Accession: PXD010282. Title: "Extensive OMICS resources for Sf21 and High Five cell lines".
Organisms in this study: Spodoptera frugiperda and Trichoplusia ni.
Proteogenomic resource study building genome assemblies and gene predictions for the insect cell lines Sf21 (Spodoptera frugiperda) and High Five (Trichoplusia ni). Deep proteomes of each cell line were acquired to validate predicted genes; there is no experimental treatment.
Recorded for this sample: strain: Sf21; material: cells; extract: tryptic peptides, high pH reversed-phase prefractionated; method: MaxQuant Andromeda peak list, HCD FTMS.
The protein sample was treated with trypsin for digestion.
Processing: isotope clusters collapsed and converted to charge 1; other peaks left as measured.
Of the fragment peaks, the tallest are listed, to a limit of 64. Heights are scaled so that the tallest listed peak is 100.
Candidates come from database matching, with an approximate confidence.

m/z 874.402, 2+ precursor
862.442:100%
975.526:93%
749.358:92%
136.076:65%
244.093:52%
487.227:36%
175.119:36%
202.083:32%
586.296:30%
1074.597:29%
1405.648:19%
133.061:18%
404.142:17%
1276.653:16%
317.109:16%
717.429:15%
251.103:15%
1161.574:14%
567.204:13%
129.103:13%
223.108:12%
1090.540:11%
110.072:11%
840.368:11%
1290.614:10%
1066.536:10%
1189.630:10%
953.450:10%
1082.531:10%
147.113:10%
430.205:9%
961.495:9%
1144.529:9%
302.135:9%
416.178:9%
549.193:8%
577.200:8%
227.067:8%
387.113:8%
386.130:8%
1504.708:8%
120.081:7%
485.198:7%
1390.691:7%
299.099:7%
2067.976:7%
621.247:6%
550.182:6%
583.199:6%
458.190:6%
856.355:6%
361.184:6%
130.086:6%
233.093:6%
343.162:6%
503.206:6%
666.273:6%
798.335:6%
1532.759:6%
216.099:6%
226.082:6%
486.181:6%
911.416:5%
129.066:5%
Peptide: DQVDEAEEDLREATK
Confidence: 99%
Formula: C70H114N20O32 | Share of listed intensity explained: 19% | Protein match: DNA topoisomerase I (LOC118273729, A0A2H1WTL6) | Protein's organism: Spodoptera frugiperda | Residues whose order the peaks leave open: D1-Q2, E8-D9, L10-T14
Fragment annotation: y1-H2O+ at 129.103, y1-NH3+ at 130.086, y1+ at 147.113, a2+ at 216.099, b2-H2O+ at 226.082, b2-NH3+ at 227.067, b2+ at 244.093, b3+ at 343.162, b4+ at 458.190, y6+ at 717.429, y8+ at 961.495, y9+ at 1090.540, y10+ at 1161.574, y11+ at 1290.614, y12+ at 1405.648, y13+ at 1504.708